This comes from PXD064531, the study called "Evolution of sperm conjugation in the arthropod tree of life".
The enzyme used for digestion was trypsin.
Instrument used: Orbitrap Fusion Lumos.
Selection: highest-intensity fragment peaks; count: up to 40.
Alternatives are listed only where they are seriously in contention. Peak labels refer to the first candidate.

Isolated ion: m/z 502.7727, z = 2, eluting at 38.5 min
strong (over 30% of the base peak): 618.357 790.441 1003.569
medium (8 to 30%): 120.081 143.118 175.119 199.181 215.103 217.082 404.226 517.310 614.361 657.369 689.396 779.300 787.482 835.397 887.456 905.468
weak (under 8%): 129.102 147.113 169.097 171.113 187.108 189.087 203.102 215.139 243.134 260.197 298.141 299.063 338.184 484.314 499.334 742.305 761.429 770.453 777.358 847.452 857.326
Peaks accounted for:
790.441: y_7
618.357: y_5
905.468: y_8
689.396: y_6
517.310: y_4
887.456: y_8-H2O
175.119: y_1
215.103: b_2
404.226: y_3
187.108: a_2
298.141: b_3-H2O
Best hit: VDTATLQTR, 0.99
Precursor error: +1.0 ppm; Share of listed intensity explained: 39%; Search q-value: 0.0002; Neutral mass: 1003.531 Da; Order taken from the database: Q7-T8